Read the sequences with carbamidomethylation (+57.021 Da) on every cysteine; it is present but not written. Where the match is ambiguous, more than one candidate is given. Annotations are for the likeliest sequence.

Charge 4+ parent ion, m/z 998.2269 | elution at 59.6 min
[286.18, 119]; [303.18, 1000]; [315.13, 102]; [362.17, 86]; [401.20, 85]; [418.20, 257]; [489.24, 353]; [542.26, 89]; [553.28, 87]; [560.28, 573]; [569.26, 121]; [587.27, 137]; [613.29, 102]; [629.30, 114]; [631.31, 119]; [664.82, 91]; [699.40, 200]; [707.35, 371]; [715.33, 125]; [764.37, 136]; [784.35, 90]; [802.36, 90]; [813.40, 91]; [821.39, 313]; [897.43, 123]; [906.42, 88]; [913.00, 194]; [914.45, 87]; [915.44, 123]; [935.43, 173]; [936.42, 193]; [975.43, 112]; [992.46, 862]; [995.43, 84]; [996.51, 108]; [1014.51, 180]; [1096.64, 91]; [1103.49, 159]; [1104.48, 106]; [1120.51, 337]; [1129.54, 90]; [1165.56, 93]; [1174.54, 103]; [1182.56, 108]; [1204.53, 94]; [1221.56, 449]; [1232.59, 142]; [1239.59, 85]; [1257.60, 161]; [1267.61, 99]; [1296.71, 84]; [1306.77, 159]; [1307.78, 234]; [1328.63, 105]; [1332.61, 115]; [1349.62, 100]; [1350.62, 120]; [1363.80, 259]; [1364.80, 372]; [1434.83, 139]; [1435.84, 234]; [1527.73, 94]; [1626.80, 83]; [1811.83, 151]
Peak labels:
303.18,y2 +QR
418.20,y3 +D
489.24,y4 +A
560.28,y5 +A
707.35,y6 +F
821.39,y7 +N
935.43,y8 +N
992.46,y9 +G
1120.51,y10 +Q
1221.56,y11 +T
1349.62,y12 +Q
1811.83,y16
906.42,y16 2+
1182.56,y20 2+
1267.61,y22 2+ +AV
286.18,b3 +ALT
401.20,b4 +D
587.27,b6 +N[Deamidated]A
715.33,b7 +Q
802.36,b8 +S
915.44,b9 +L
1014.51,b10 +V
1129.54,b11 +N[Deamidated]
1257.60,b13 +GA
1328.63,b14 +A
1527.73,b16 +QA
1626.80,b17 +V
975.43,y9-NH3
1103.49,y10-NH3
1204.53,y11-NH3
569.26,b6-H2O
784.35,b8-H2O
897.43,b9-H2O
996.51,b10-H2O
1239.59,b13-H2O
315.13,int(N[Deamidated]AQ)
362.17,int(PYT)
553.28,int(YNKF)
1350.62,y12 13C
Top hit: ALTDN[Deamidated]AQSLVN[Deamidated]GAAQAVYNKFPYTTQTQGNNFAADQR - very high, 98%
Mods: deamidation on N5 and deamidation on N11
Formula: C172H261N49O61
Theoretical neutral mass: 3988.8828 Da
Bonds covered: 25 of 36
Neutral mass: 3988.878 Da
Order taken from the database: A1-T3, N5-A6, G12-A13, Y18-F21, P22-T25, Q36-R37

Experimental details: The sample is from Synechocystis sp. PCC 6803 substr. GT-I. Experimental condition: strain: PCC 6803 substrain GT-I; material: cells; medium: BG-11; setting: turbidostat photobioreactor, artificial day-night light regime, 7% CO2. Digestion was done with trypsin. These are HCD spectra acquired on Q Exactive HF.